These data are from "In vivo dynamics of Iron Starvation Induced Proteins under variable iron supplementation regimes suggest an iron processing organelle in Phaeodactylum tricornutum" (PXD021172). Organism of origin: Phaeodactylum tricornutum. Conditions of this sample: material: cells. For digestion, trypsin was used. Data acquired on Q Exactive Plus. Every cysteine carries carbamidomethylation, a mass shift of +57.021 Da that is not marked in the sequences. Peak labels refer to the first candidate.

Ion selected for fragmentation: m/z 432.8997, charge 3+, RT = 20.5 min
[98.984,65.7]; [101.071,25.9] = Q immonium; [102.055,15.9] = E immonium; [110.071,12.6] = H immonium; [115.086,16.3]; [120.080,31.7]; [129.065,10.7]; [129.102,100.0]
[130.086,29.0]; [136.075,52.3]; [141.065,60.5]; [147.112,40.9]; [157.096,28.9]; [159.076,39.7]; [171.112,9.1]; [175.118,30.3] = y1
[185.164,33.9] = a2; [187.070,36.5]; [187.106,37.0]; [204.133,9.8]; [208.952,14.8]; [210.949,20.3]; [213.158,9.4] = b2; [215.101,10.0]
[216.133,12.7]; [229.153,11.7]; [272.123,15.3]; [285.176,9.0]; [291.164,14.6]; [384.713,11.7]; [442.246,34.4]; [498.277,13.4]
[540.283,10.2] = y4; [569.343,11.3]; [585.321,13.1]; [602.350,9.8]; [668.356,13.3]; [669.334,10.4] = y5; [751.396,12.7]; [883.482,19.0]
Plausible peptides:
1. VLVSTQEHIDR: high
Mods: none | Elemental formula: C55H93N17O19 | Mass error: -4.7 ppm | Share of listed intensity explained: 15% | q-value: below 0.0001 | Observed mass: 1295.677 Da | Residues whose order the peaks leave open: V1-L2, V3-Q6, H8-D10